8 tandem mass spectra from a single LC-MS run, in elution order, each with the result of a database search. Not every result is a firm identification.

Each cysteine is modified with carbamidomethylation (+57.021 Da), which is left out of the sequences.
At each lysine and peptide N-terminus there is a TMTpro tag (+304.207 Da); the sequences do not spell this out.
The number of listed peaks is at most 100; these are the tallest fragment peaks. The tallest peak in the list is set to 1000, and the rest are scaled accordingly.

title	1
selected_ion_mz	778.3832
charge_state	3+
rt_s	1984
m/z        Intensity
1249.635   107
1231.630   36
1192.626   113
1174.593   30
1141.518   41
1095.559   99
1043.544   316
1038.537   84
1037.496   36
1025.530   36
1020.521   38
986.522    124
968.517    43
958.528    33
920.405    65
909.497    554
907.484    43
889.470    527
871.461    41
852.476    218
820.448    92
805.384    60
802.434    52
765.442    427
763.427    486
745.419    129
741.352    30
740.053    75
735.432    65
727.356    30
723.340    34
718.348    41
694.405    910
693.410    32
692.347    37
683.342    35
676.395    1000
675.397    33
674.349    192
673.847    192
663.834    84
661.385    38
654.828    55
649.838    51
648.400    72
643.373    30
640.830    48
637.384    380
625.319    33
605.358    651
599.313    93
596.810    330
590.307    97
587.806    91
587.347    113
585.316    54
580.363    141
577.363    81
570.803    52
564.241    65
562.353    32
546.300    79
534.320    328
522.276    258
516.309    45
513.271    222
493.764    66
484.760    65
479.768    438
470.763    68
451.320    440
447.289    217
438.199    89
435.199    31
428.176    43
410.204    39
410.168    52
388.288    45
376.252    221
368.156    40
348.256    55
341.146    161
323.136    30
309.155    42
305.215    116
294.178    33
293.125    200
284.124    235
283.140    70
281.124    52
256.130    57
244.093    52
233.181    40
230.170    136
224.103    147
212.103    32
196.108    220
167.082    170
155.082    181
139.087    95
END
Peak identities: y(1) at 451.320, y(2) at 580.363, y(3) at 637.384, y(4) at 694.405, y(5) at 765.442, y(6) at 852.476, y(7) at 909.497, y(8) at 1038.537, y(9) at 1095.559, y(10)++ at 596.810, y(11) at 1249.635, y(11)++ at 625.319, y(12)++ at 673.847, b(1) at 376.252, b(2) at 447.289, b(3) at 534.320, b(4) at 605.358, b(5) at 676.395, b(6) at 763.427, b(7) at 820.448, b(10) at 1141.518, y(2)-H2O at 562.353, y(8)-H2O at 1020.521, y(10)-H2O at 1174.593, y(10)-H2O++ at 587.806, y(11)-H2O at 1231.630, b(3)-H2O at 516.309, b(4)-H2O at 587.347, b(6)-H2O at 745.419, b(7)-H2O at 802.434, b(8)-H3PO4 at 889.470, b(9)-H3PO4 at 986.522, b(10)-H3PO4 at 1043.544, a(1) at 348.256, a(4) at 577.363, a(5) at 648.400, a(6) at 735.432, int PG at 155.082, int GPG at 212.103, int GEG at 244.093, int PGE at 284.124, int PGPG at 309.155, int GPGE at 341.146, int PGEGS at 428.176, int PGPGE at 438.199, cleaved tag at 305.215, y(12)++ isotope at 674.349
Best hit: AASAASGS(ph)PGPGEGSAGGEK, probability 99%
Formula: C81[13C]14H156N23[15N]4O38P | Mass error: +3.6 ppm

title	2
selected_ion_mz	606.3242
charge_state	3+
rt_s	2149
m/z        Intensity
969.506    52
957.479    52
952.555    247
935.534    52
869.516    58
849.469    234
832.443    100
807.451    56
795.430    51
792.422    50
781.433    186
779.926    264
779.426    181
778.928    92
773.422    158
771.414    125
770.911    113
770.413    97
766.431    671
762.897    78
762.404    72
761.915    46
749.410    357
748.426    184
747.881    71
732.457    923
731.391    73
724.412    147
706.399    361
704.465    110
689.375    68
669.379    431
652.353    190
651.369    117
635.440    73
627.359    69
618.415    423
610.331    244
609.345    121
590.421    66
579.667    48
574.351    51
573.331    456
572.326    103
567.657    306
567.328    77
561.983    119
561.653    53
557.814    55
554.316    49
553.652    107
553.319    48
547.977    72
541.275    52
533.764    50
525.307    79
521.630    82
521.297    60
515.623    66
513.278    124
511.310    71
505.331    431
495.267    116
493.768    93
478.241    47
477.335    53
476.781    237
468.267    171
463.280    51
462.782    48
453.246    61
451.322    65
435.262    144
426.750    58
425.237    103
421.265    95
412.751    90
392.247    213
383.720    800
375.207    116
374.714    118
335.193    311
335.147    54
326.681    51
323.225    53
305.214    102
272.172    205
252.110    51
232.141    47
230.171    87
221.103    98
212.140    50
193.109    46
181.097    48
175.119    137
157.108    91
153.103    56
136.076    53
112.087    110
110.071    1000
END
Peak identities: y(1) at 175.119, y(2) at 272.172, y(5) at 572.326, y(6) at 669.379, y(6)++ at 335.193, y(7) at 766.431, y(7)++ at 383.720, b(1) at 392.247, b(2) at 505.331, b(3) at 618.415, b(4) at 732.457, b(5) at 869.516, b(5)++ at 435.262, y(1)-H2O at 157.108, y(4)-NH3 at 468.267, y(5)-H2O at 554.316, y(6)-H2O at 651.369, y(6)-NH3 at 652.353, y(6)-NH3++ at 326.681, y(7)-H2O at 748.426, y(7)-NH3 at 749.410, y(7)-H2O++ at 374.714, y(7)-NH3++ at 375.207, y(8)-H3PO4 at 849.469, y(8)-H3PO4++ at 425.237, y(9)-H3PO4++ at 493.768, b(5)-NH3++ at 426.750, b(6)-H3PO4 at 952.555, b(6)-H3PO4++ at 476.781, b(7)-H3PO4++ at 525.307, a(2) at 477.335, a(3) at 590.421, a(4) at 704.465, precursor-H3PO4+++ at 573.331, int NH at 252.110, int PPSGR at 495.267, immonium H at 110.071, immonium R-NH3 at 112.087, cleaved tag at 305.214
Best hit: SLLNHT(ph)PPSGRPR as its M+1 isotope, probability 99%
Formula: C69[13C]7H128N23[15N]2O24P

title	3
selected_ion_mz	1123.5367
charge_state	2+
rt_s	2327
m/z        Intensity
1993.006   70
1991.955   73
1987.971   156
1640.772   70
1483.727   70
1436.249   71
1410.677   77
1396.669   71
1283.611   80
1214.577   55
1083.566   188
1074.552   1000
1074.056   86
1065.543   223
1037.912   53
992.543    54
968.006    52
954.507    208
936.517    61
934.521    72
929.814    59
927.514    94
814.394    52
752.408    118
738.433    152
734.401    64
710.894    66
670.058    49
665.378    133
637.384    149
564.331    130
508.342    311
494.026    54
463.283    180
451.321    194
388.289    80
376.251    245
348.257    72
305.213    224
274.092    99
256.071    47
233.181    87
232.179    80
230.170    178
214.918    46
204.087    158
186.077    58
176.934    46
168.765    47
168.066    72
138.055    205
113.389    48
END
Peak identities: y(1) at 451.321, y(2) at 508.342, y(3) at 637.384, y(4) at 738.433, y(6) at 954.507, b(1) at 376.251, b(2) at 463.283, b(3) at 564.331, b(4) at 665.378, b(5) at 752.408, b(5)-H2O at 734.401, b(7)-H3PO4 at 934.521, a(1) at 348.257, precursor-H3PO4++ at 1074.056, cleaved tag at 305.213, precursor-H3PO4++ isotope at 1074.552
Best hit: ASTTSLS(ph)GSDSETEGK as its M+1 isotope, probability 60%; alternatively ASTTSLSGS(ph)DSETEGK as its M+1 isotope, probability 30%; alternatively ASTTS(ph)LSGSDSETEGK as its M+1 isotope, probability 5%
Positional isomers that this scan does not fully resolve.

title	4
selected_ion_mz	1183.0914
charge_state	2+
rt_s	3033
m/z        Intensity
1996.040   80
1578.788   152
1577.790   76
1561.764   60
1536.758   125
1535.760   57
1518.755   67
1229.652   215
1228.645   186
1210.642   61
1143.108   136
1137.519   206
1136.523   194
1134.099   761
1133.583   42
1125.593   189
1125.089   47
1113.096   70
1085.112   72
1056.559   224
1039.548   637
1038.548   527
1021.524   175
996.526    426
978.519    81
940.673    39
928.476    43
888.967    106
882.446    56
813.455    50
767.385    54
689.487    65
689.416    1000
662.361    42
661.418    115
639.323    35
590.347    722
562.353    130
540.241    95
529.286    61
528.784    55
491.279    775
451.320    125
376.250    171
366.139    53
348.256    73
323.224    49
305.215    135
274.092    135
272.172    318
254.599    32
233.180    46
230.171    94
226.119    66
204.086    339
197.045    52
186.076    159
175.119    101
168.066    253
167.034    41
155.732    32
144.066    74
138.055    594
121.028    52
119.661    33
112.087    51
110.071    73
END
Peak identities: y(1) at 175.119, y(2) at 272.172, y(9) at 1136.523, b(1) at 376.250, b(2) at 491.279, b(3) at 590.347, b(4) at 689.416, b(9) at 1228.645, y(9)-H3PO4 at 1038.548, y(14)-H3PO4 at 1577.790, b(9)-H2O at 1210.642, a(1) at 348.256, a(3) at 562.353, a(4) at 661.418, int PQQAD at 540.241, immonium R-NH3 at 112.087, cleaved tag at 305.215, y(9)-H3PO4 isotope at 1039.548, y(9) isotope at 1137.519, b(9) isotope at 1229.652, y(14)-H3PO4 isotope at 1578.788
Best hit: ADVVPQQADPEFPRAS(ph)PR as its M+1 isotope, probability 90%
Formula: C94[13C]7H160N27[15N]2O34P

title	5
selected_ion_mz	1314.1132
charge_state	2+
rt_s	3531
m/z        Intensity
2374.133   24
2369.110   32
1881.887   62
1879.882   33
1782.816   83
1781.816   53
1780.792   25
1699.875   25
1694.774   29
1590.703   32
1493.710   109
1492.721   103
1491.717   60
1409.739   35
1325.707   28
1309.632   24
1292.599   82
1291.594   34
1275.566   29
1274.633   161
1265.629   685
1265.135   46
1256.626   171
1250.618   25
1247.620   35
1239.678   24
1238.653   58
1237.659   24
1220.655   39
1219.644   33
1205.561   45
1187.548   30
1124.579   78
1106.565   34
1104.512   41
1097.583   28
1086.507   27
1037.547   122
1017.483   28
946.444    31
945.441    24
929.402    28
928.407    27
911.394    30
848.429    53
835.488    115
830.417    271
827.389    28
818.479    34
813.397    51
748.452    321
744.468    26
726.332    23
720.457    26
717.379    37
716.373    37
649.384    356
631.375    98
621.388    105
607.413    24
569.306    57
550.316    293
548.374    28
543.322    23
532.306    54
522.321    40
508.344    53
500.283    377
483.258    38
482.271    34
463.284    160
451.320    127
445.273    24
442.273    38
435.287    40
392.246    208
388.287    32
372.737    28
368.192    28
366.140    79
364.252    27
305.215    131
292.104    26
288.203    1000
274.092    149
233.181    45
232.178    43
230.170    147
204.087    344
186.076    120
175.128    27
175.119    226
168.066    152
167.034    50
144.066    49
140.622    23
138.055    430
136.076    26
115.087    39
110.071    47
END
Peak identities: y(1) at 175.119, y(2) at 288.203, y(4) at 500.283, b(1) at 392.246, b(2) at 463.284, b(3) at 550.316, b(4) at 649.384, b(5) at 748.452, b(6) at 835.488, b(8) at 1037.547, b(9) at 1124.579, b(10) at 1237.659, y(4)-H2O at 482.271, y(4)-NH3 at 483.258, y(5)-H3PO4 at 569.306, y(6)-H3PO4 at 716.373, y(7)-H3PO4 at 830.417, y(8)-H3PO4 at 945.441, y(12)-H3PO4 at 1291.594, y(14)-H3PO4 at 1491.717, y(17)-H3PO4 at 1780.792, y(18)-H3PO4 at 1879.882, b(2)-H2O at 445.273, b(3)-H2O at 532.306, b(4)-H2O at 631.375, b(9)-H2O at 1106.565, b(10)-H2O at 1219.644, a(1) at 364.252, a(2) at 435.287, a(3) at 522.321, a(4) at 621.388, a(5) at 720.457, cleaved tag at 305.215, y(6)-H3PO4 isotope at 717.379, y(8)-H3PO4 isotope at 946.444, b(10)-H2O isotope at 1220.655, b(10) isotope at 1238.653, y(12)-H3PO4 isotope at 1292.599, y(14)-H3PO4 isotope at 1492.721
Best hit: SASVVSSDSISTSADNFS(ph)PDLR as its M+1 isotope, probability 99%
Formula: C100[13C]7H174N27[15N]2O45P

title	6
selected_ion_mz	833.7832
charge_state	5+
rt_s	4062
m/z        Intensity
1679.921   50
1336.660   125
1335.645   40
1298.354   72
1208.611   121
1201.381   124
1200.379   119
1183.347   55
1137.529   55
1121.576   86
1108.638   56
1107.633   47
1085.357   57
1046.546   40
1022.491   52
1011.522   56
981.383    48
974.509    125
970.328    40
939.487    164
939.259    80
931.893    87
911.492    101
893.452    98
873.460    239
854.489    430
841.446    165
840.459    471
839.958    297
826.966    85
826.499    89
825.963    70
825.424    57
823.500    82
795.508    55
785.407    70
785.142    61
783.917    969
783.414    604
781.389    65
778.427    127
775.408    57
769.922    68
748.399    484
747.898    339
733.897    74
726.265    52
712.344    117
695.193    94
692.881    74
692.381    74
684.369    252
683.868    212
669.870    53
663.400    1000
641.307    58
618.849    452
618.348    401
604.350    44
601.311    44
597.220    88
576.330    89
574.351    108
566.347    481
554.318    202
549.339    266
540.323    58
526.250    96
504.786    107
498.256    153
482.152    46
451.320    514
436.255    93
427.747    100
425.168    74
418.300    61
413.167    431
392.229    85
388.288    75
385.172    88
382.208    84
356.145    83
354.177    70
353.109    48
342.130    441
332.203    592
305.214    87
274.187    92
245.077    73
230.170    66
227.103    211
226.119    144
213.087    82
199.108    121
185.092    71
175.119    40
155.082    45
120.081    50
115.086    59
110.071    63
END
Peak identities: y(1) at 451.320, y(2) at 566.347, y(3) at 663.400, y(3)++ at 332.203, y(4) at 778.427, y(5) at 893.452, y(6) at 1022.491, y(7) at 1137.529, b(1) at 436.255, b(2) at 549.339, b(4)++ at 392.229, b(5) at 854.489, b(5)++ at 427.747, b(7)++ at 504.786, b(8) at 1107.633, b(8)++ at 554.318, b(9)++ at 618.348, b(10)++ at 683.868, b(11)++ at 747.898, b(12)++ at 783.414, b(13)++ at 839.958, y(14)-H3PO4++ at 931.893, int PG at 155.082, int DP-CO at 185.092, int PE-CO at 199.108, int DP at 213.087, int APG at 226.119, int PE at 227.103, int ED at 245.077, int PED at 342.130, int PEE at 356.145, int PGVQ at 382.208, int PEDA at 413.167, int PEDAI at 526.250, int PGVQMQ at 641.307, int PEES(ph)GD at 695.193, immonium H at 110.071, cleaved tag at 305.214, b(9)++ isotope at 618.849, b(10)++ isotope at 684.369, b(11)++ isotope at 748.399, b(12)++ isotope at 783.917, b(13)++ isotope at 840.459, b(8) isotope at 1108.638
Best hit: MLPHAPGVQMQAIPEDAIPEES(ph)GDEDEDDPDK as its M+1 isotope, probability 98%
Formula: C161[13C]14H274N39[15N]4O67PS2

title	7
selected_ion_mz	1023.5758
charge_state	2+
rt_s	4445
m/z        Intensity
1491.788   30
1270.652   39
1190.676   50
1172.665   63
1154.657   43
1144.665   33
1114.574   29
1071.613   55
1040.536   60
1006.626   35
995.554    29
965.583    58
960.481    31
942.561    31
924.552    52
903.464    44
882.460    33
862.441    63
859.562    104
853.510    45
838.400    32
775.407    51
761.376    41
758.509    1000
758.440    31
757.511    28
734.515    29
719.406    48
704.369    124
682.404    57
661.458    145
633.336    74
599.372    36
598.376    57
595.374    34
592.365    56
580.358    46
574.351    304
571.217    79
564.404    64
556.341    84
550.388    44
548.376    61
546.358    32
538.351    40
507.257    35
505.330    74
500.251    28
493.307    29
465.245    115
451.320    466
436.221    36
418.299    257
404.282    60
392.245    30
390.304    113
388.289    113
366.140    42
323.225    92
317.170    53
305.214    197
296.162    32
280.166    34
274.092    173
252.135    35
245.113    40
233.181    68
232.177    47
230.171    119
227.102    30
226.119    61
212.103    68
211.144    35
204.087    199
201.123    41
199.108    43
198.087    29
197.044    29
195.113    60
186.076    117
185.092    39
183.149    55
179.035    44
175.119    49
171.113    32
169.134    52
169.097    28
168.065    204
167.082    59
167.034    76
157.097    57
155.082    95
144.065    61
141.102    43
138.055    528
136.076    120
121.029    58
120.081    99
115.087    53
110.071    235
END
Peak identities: y(1) at 451.320, y(2) at 564.404, y(3) at 661.458, y(4) at 758.509, y(5) at 859.562, y(6) at 1006.626, b(1) at 418.299, b(2) at 505.330, b(7) at 1040.536, b(3)-H3PO4 at 574.351, b(5)-H3PO4 at 758.440, b(5)-H2O at 838.400, b(7)-H3PO4 at 942.561, b(9)-H3PO4 at 1190.676, a(1) at 390.304, int TPP at 296.162, immonium F at 120.081, cleaved tag at 305.214
Best hit: LSS(ph)PSLAFTPPIK, probability 60%; alternatively LSSPS(ph)LAFTPPIK, probability 35%
Positional isomers that this scan does not fully resolve.

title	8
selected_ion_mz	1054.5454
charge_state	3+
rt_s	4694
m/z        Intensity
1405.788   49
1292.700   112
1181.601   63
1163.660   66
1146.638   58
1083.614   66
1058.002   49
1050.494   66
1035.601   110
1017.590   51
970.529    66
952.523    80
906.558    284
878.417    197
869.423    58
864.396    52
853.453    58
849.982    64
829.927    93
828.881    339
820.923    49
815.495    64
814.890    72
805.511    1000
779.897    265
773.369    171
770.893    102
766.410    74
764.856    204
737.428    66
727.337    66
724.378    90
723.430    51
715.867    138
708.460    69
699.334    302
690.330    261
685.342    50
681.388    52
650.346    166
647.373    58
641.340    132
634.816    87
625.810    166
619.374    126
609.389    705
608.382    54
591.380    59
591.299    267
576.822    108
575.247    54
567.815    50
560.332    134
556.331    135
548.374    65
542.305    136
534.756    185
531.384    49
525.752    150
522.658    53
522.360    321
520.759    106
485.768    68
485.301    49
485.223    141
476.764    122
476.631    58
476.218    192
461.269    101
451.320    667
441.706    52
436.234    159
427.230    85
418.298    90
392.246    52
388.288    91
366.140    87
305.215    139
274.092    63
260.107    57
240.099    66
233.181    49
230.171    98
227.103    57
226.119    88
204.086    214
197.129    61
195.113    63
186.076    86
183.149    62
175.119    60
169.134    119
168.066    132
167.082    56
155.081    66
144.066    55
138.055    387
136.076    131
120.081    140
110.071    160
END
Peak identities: y(1) at 451.320, y(2) at 522.360, y(3) at 609.389, y(4) at 708.460, y(5) at 805.511, y(6) at 906.558, y(7) at 1035.601, y(8) at 1163.660, y(9) at 1292.700, y(10) at 1405.788, b(1) at 392.246, b(5)++ at 441.706, b(6)++ at 485.223, b(7)++ at 534.756, b(8)++ at 591.299, b(9)++ at 634.816, b(10)++ at 699.334, b(11)++ at 764.856, b(12)++ at 828.881, b(13)++ at 878.417, y(3)-H2O at 591.380, y(7)-H2O at 1017.590, y(8)-NH3 at 1146.638, b(2)-H3PO4 at 461.269, b(3)-H3PO4 at 560.332, b(4)-H3PO4 at 647.373, b(4)-H2O at 727.337, b(5)-H2O at 864.396, b(6)-H3PO4++ at 436.234, b(6)-H2O++ at 476.218, b(7)-H3PO4 at 970.529, b(7)-H2O at 1050.494, b(7)-H3PO4++ at 485.768, b(7)-H2O++ at 525.752, b(8)-H3PO4 at 1083.614, b(8)-H3PO4++ at 542.305, b(9)-H2O++ at 625.810, b(10)-H3PO4++ at 650.346, b(10)-H2O++ at 690.330, b(11)-H3PO4++ at 715.867, b(12)-H3PO4++ at 779.897, int PV-CO at 169.134, int PV at 197.129, int MQ at 260.107, immonium H at 110.071, cleaved tag at 305.215
Best hit: SS(ph)VSHSVLSEMQVIEQETPVSAK as its M+1 isotope, probability 90%; alternatively S(ph)SVSHSVLSEMQVIEQETPVSAK as its M+1 isotope, probability 10%
Positional isomers that this scan does not fully resolve.
Formula: C120[13C]14H225N30[15N]4O48PS

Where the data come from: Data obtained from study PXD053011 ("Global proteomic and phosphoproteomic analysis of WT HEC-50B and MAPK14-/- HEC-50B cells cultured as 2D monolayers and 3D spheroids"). This sample is of Homo sapiens origin. The sample: strain: HEC-50B; material: cells; time: 12 days culture; extract: phosphopeptides (Fe-NTA enrichment); mixed conditions: wild type and MAPK14 knockout, 2D monolayer and 3D spheroid; fraction: 2. The peptides come from proteins digested with trypsin. For these measurements the instrument was Orbitrap Exploris 480 and fragmentation was done by HCD.